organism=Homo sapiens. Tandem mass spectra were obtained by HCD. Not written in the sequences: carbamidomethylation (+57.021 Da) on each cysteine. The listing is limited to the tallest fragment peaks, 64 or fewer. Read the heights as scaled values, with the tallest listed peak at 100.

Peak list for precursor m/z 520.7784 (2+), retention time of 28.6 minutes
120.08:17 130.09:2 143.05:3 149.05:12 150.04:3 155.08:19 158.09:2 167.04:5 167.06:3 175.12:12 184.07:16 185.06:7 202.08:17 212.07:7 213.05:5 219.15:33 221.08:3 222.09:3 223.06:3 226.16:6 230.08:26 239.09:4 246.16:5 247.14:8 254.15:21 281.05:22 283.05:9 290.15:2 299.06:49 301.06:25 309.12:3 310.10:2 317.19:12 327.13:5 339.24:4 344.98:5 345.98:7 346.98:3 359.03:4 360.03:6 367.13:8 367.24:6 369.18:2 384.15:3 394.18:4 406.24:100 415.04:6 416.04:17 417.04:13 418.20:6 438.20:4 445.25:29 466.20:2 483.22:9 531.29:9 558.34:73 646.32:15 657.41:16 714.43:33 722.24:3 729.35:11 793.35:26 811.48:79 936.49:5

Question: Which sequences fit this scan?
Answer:
* NDPGVLQAAR | 99%

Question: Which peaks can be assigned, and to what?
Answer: 155.08 (internal PG); 158.09 (y1-NH3); 175.12 (y1); 202.08 (a2); 212.07 (b2-H2O); 213.05 (b2-NH3); 230.08 (b2); 246.16 (y2); 254.15 (internal PGV); 309.12 (b3-H2O); 310.10 (b3-NH3); 317.19 (y3); 327.13 (b3); 367.13 (b4-NH3); 367.24 (internal PGVL); 369.18 (internal DPGV); 384.15 (b4); 406.24 (y8++); 445.25 (y4); 466.20 (b5-NH3); 483.22 (b5); 558.34 (y5); 657.41 (y6); 714.43 (y7); 811.48 (y8)

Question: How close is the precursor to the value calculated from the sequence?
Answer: Against the calculated m/z of 520.7778, the error is +1.1 ppm.

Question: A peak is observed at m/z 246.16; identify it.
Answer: m/z 246.16 is due to y2, that is, the last 2 residues (AR), charge 1+.

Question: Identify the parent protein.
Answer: Cystatin-F (CST7, O76096), residues 45 to 54.

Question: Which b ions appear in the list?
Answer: b2, b3, b4 and b5.